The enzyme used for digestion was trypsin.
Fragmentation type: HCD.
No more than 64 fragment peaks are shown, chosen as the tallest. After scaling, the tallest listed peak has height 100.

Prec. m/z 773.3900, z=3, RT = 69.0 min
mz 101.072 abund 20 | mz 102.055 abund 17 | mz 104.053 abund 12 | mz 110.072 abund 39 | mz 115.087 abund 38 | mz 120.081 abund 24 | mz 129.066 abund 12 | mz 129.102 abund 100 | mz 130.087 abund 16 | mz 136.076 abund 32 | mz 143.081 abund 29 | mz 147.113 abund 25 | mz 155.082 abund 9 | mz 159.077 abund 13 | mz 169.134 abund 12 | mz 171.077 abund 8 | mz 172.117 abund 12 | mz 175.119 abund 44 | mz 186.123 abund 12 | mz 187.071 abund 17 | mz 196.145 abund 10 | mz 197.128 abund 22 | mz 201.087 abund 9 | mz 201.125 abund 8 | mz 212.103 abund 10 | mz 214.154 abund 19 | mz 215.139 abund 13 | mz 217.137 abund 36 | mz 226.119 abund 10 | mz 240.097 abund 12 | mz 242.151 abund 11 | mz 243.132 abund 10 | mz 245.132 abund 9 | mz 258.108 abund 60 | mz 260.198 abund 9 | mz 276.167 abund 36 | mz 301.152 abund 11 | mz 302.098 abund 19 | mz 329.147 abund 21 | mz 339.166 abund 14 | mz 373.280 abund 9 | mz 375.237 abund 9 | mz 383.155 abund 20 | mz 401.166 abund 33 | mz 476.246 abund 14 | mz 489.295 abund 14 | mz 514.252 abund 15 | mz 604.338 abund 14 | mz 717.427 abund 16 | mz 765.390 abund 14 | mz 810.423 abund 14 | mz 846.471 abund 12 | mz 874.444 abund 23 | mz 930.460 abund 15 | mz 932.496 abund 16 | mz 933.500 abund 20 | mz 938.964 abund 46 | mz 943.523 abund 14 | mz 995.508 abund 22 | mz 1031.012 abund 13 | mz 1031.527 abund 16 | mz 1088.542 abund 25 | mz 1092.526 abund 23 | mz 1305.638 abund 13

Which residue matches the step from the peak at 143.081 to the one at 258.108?
It works out to 115.027, which fits aspartate (D) (residue mass 115.027).

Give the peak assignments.
101.072 -> imm Q; 102.055 -> imm E; 115.087 -> a2; 143.081 -> b2; 175.119 -> y1; 240.097 -> b3-H2O; 258.108 -> b3; 276.167 -> y2; 301.152 -> a4; 329.147 -> b4; 476.246 -> y4; 604.338 -> y5; 717.427 -> y6; 846.471 -> y7; 874.444 -> y14²⁺; 930.460 -> y15-NH3²⁺; 933.500 -> y8; 938.964 -> y15²⁺; 995.508 -> y16²⁺; 1088.542 -> y18²⁺

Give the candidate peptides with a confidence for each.
AADALEEQQRC[+57.0215]ISELKAETR 90%

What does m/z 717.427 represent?
m/z 717.427 = y6; the last 6 residues (LKAETR), charge 1+.